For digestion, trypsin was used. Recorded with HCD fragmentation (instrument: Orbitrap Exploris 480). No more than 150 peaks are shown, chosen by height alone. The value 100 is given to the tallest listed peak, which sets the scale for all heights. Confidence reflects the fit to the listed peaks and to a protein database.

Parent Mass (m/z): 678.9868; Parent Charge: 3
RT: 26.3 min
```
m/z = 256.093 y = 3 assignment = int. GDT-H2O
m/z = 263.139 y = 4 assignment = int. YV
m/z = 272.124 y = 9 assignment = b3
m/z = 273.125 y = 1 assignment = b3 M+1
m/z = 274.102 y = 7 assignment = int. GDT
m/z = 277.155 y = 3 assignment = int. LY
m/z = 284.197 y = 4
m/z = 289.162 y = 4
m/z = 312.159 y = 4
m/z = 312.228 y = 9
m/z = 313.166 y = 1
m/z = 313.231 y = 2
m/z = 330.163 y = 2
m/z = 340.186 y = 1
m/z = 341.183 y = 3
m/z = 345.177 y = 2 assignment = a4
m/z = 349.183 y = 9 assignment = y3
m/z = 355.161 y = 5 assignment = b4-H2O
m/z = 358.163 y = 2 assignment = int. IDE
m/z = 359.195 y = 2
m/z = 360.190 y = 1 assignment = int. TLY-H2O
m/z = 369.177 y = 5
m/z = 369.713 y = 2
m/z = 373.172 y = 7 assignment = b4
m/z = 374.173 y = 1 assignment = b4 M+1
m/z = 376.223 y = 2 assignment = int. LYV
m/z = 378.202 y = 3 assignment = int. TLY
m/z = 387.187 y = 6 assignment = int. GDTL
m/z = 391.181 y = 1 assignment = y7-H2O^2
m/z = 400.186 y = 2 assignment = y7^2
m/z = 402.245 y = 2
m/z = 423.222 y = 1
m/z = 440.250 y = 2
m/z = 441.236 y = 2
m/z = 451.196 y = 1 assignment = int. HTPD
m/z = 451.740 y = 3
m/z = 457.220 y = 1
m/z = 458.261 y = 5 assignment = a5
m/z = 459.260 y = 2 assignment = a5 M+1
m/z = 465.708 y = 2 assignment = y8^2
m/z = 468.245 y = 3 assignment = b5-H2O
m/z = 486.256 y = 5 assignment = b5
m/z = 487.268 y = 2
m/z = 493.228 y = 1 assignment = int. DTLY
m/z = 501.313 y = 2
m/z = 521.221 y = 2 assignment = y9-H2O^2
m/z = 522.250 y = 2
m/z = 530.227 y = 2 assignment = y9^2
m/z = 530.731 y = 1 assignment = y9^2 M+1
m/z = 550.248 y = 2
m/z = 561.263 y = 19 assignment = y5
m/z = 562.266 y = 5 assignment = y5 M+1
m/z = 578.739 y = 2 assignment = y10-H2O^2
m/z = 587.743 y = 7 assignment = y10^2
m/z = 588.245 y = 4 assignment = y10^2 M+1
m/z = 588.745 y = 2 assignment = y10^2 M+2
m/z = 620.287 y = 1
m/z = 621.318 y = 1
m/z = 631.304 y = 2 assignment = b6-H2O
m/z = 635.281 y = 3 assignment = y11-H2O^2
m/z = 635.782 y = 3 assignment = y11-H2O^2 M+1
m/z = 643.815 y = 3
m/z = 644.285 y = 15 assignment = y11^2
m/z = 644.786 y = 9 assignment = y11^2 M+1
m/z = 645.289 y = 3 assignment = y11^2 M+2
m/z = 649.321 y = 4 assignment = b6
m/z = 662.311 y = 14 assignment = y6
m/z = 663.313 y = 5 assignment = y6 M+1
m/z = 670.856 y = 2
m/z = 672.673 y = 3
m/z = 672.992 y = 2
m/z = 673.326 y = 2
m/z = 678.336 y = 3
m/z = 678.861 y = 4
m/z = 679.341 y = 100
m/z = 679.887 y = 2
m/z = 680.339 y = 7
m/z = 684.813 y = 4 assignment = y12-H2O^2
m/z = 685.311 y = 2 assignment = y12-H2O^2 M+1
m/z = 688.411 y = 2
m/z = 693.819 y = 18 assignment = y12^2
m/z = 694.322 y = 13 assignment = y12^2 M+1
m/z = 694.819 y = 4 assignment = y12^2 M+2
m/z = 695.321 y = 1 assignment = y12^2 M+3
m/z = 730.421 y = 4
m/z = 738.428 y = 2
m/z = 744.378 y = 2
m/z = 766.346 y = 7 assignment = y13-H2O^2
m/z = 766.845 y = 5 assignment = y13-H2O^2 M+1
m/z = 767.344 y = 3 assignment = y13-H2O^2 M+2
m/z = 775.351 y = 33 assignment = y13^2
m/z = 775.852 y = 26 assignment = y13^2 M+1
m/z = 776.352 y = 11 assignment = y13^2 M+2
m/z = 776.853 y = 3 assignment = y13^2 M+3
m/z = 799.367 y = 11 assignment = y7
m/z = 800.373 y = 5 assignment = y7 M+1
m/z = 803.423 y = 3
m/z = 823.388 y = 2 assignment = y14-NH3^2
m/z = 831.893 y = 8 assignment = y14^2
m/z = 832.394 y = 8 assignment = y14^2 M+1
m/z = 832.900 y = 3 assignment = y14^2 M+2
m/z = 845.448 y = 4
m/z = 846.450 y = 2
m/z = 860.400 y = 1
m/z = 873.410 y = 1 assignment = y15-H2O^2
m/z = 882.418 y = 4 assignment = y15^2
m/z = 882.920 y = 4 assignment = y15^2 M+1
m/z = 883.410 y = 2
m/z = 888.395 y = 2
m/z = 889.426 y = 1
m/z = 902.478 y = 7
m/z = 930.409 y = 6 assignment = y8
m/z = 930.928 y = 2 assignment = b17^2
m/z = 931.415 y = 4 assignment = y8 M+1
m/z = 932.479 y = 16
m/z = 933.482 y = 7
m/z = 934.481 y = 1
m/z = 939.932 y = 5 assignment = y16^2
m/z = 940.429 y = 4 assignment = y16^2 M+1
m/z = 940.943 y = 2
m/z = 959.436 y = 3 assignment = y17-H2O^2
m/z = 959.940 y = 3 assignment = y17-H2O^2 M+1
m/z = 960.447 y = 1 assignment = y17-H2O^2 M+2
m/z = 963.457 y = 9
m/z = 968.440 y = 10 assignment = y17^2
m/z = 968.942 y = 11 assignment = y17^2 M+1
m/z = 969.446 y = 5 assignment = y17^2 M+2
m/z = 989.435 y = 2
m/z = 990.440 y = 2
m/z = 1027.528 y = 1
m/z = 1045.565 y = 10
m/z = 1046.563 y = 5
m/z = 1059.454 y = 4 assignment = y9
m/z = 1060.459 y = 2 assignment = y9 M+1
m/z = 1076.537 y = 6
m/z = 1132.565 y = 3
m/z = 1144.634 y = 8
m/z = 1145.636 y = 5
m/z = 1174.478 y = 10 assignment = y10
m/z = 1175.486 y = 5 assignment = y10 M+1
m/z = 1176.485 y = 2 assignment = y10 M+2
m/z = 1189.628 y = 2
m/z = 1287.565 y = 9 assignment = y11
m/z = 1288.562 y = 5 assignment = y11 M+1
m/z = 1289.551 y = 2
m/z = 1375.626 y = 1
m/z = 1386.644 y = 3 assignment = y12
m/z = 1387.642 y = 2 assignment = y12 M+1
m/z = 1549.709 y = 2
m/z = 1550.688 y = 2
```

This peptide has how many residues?
18 residues long.

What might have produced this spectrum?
{"VGDTLYVIDEMHTPDSSR": 0.99}
Another precursor seems to contribute: LVVLSDTQVIGGR [z=2] - y3 289.162, b3 312.228, y4 402.245, y5 501.313, y7 730.421, y8 845.448, y9 932.479, y10 1045.565, y11 1144.634